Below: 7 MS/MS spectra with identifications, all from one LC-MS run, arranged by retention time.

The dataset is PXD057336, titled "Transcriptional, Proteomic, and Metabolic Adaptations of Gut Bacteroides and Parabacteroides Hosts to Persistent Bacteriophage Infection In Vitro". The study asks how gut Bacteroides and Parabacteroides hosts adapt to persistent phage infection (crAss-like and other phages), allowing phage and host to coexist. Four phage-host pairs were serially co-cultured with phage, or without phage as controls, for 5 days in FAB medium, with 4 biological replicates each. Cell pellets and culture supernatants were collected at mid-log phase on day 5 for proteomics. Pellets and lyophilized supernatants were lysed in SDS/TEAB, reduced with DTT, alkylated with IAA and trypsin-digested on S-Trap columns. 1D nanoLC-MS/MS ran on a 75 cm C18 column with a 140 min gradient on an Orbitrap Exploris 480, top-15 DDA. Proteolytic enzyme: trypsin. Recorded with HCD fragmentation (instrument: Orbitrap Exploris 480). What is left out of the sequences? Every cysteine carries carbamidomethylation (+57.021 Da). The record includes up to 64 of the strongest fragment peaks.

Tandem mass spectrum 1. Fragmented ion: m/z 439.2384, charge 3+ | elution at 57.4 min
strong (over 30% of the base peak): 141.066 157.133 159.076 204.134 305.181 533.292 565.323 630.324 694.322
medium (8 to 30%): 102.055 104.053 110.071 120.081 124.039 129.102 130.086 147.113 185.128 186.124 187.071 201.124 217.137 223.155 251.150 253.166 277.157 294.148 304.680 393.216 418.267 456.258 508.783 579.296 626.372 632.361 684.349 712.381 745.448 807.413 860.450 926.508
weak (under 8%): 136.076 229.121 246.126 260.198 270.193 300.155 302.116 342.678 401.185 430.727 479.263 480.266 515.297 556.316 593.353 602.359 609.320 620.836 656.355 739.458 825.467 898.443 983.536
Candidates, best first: {"GELRPMVDLTGK": 0.99}
Labelled peaks: 565.323 (y10++) | 159.076 (a2) | 533.292 (y5) | 204.134 (y2) | 305.181 (y3) | 129.102 (y1-H2O) | 187.071 (b2) | 147.113 (y1) | 684.349 (b6) | 632.361 (y6) | 508.783 (y9++) | 418.267 (y4) | 102.055 (immonium E) | 130.086 (y1-NH3) | 104.053 (immonium M) | 456.258 (b4) | 860.450 (y8) | 201.124 (y4-NH3++) | 277.157 (b5++) | 186.124 (y2-H2O) | 898.443 (b8) | 620.836 (y11-H2O++) | 300.155 (b3) | 270.193 (LR internal) | 656.355 (a6) | 556.316 (y10-H2O++) | 430.727 (y8++) | 342.678 (b6++)

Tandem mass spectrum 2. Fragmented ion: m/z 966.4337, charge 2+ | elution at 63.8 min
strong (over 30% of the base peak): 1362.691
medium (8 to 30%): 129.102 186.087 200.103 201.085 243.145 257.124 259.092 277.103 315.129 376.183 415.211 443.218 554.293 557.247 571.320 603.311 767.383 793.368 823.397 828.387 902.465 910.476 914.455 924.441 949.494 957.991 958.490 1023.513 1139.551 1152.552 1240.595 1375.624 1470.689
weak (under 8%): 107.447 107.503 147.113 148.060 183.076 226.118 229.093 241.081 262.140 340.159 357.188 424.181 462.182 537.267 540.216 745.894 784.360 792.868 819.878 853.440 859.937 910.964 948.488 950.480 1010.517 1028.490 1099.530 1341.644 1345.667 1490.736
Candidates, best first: {"AQGWNPLKDETTENAEE": 0.99}
Labelled peaks: 259.092 (y2-H2O) | 828.387 (b15++) | 200.103 (b2) | 557.247 (b5) | 1375.624 (y12) | 257.124 (b3) | 277.103 (y2) | 793.368 (b14++ isotope) | 1470.689 (b13) | 315.129 (ENA internal) | 1240.595 (b11) | 1139.551 (b10) | 767.383 (b7) | 792.868 (b14++) | 540.216 (b5-NH3) | 148.060 (y1) | 183.076 (b2-NH3) | 819.878 (b15-NH3++) | 1341.644 (b12) | 784.360 (b14-NH3++) | 462.182 (y4)

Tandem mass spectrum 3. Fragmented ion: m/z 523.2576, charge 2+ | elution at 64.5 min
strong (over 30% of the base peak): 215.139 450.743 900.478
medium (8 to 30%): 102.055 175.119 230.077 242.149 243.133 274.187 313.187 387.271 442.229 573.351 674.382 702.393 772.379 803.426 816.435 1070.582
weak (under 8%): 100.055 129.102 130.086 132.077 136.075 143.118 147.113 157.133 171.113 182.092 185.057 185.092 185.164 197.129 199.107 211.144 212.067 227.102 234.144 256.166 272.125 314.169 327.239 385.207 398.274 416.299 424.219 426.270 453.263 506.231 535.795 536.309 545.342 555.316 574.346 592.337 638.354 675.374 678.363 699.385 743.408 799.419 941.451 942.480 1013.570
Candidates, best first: {"DNNEWLVR": 0.90}
Labelled peaks: 573.351 (y4) | 387.271 (y3) | 175.119 (y1) | 816.435 (y6) | 274.187 (y2) | 102.055 (immonium E) | 702.393 (y5) | 230.077 (b2) | 212.067 (b2-H2O)
Likely interfering peptide: LEAAIGIPEEELRK/3 at m/z 523.29, with 147.113 (y1) | 243.133 (b2) | 314.169 (b3) | 385.207 (b4) | 416.299 (y3) | 545.342 (y4) | 555.316 (b6) | 674.382 (y5) | 803.426 (y6) | 900.478 (y7) | 1070.582 (y9)

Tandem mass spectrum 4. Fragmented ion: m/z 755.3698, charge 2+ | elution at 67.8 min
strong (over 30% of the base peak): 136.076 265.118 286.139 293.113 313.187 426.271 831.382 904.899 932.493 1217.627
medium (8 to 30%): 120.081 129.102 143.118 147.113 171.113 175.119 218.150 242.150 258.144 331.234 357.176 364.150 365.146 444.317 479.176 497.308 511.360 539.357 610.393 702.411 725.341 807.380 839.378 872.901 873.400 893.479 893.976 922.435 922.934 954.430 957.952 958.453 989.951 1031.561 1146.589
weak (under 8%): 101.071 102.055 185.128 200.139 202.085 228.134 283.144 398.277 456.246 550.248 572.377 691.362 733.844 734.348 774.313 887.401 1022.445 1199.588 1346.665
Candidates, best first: {"YEADVTEEELLAK": 0.99}
Labelled peaks: 136.076 (immonium Y) | 265.118 (a2) | 293.113 (b2) | 932.493 (y8) | 1217.627 (y11) | 286.139 (ADV internal) | 331.234 (y3) | 1146.589 (y10) | 479.176 (b4) | 444.317 (y4) | 1031.561 (y9) | 218.150 (y2) | 129.102 (y1-H2O) | 147.113 (y1) | 364.150 (b3) | 1346.665 (y12) | 200.139 (y2-H2O) | 185.128 (LA internal) | 102.055 (immonium E)

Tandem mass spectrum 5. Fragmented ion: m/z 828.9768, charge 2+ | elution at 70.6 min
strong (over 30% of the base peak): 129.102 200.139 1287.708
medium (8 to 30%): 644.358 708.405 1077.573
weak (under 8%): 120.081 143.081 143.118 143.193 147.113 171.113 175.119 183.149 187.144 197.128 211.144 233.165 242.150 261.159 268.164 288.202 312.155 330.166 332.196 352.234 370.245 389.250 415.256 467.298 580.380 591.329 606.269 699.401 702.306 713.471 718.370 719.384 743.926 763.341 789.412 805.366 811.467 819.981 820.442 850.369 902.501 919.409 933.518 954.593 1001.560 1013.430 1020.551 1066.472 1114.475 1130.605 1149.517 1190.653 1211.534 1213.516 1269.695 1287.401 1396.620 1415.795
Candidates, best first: {"GLAKPIGSITQMATIR": 0.99}
Labelled peaks: 1287.708 (y12) | 200.139 (AK internal) | 1077.573 (y10) | 708.405 (y13++) | 644.358 (y12++) | 171.113 (b2) | 242.150 (b3) | 175.119 (y1) | 1190.653 (y11) | 1020.551 (y9) | 370.245 (b4) | 743.926 (y14++) | 288.202 (y2) | 143.118 (a2) | 352.234 (b4-H2O) | 580.380 (b6) | 933.518 (y8) | 183.149 (PI-CO internal) | 467.298 (b5) | 1269.695 (y12-H2O) | 719.384 (y6) | 268.164 (PIG internal) | 389.250 (y3) | 1415.795 (y13) | 211.144 (PI internal) | 699.401 (y13-H2O++) | 591.329 (y5)
Likely interfering peptide: FLANPTYSWDNSNK/2 at m/z 828.89, with 147.113 (y1) | 261.159 (b2) | 332.196 (b3) | 763.341 (y6) | 850.369 (y7) | 1013.430 (y8) | 1114.475 (y9) | 1211.534 (y10) | 1396.620 (b12)

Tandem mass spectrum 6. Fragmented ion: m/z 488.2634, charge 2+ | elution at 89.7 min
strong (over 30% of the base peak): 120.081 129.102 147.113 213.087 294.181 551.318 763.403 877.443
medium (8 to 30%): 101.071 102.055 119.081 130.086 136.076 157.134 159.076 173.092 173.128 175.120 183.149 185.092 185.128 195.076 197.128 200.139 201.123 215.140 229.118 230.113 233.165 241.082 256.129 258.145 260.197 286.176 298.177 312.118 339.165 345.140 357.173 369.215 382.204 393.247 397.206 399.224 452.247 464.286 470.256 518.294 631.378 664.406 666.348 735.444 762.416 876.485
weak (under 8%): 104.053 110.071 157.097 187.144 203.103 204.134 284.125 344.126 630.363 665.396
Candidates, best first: {"(pyro)-QEALSAVFK": 0.99}
Labelled peaks: 551.318 (y5) | 129.102 (y1-H2O) | 147.113 (y1) | 120.081 (immonium F) | 294.181 (y2) | 213.087 (a2) | 664.406 (y6) | 464.286 (y4) | 130.086 (y1-NH3) | 312.118 (b3) | 735.444 (y7) | 258.145 (SAV internal) | 241.082 (b2) | 393.247 (y3) | 102.055 (immonium E) | 101.071 (immonium Q) | 284.125 (a3)
Likely interfering peptide: TQDIKLPSFDGLK/3 at m/z 487.94, with 230.113 (b2) | 260.197 (y2) | 345.140 (b3) | 666.348 (y6) | 763.403 (y7) | 876.485 (y8)

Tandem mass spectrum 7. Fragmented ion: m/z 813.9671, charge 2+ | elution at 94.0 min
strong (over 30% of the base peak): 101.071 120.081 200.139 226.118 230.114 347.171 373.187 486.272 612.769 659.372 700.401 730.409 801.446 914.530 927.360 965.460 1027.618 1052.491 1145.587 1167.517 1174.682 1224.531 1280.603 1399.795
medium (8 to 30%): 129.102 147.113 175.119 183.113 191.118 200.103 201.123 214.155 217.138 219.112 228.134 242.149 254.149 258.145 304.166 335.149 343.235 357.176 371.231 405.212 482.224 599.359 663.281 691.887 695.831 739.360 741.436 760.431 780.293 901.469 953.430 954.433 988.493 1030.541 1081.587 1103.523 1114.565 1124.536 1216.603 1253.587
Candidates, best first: {"NIPQFLIAAPTSGIGK": 0.99}
Labelled peaks: 101.071 (immonium Q) | 700.401 (y14++) | 801.446 (y9) | 200.139 (a2) | 914.530 (y10) | 659.372 (y7) | 1174.682 (y12) | 373.187 (PQF internal) | 730.409 (y8) | 486.272 (IPQF internal) | 1399.795 (y14) | 1027.618 (y11) | 120.081 (immonium F) | 599.359 (PQFLI internal) | 228.134 (b2) | 258.145 (SGI internal) | 691.887 (y14-NH3++) | 129.102 (y1-H2O) | 147.113 (y1) | 357.176 (APTS internal)
Likely interfering peptide: FAQIDSPESGIM(ox)TSK/2 at m/z 813.89, with 219.112 (b2) | 347.171 (b3) | 482.224 (y4) | 739.360 (y7) | 965.460 (y9) | 1052.491 (y10) | 1167.517 (y11) | 1280.603 (y12)